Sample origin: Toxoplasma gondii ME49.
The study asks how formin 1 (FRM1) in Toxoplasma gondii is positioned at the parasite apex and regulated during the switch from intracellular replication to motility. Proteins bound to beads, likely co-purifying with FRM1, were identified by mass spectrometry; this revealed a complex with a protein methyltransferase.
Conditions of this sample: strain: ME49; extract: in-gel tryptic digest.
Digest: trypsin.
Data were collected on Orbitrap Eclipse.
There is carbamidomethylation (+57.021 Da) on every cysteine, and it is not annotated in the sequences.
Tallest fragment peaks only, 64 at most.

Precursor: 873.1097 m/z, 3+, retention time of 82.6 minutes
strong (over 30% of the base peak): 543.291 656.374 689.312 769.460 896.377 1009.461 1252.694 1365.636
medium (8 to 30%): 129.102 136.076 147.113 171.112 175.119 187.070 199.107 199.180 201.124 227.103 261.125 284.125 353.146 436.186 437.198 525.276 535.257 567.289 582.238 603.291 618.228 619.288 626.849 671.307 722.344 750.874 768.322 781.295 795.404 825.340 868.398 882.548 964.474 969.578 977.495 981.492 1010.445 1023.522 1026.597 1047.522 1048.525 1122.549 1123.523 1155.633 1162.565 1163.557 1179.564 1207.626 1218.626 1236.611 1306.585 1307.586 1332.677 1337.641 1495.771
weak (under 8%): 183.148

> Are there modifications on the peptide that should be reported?
No modifications to list.

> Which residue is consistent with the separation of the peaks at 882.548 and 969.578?
They sit 87.030 apart, and that matches serine (S) (residue mass 87.032).

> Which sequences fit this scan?
SVEEHADGALLGGEPEGSLLLPSPSR [almost certain]

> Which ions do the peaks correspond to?
internal LG (171.112), y1 (175.119), internal AD (187.070), internal EP-28 (199.107), internal SL (201.124), internal EP (227.103), internal GEP (284.125), y5-18 (525.276), y5 (543.291), y12^2 (626.849), y6 (656.374), b7 (768.322), y7 (769.460), b8 (825.340), b18^2 (868.398), y8 (882.548), b9 (896.377), y9 (969.578), b20^2 (981.492), b10 (1009.461), y10 (1026.597), b11 (1122.549), y11 (1155.633), b12 (1179.564), y12 (1252.694), a14 (1337.641), b14 (1365.636), y15 (1495.771)

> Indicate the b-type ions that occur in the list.
b7, b8, b9, b10, b11, b12, b14, b18 and b20.

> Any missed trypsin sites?
The peptide contains none.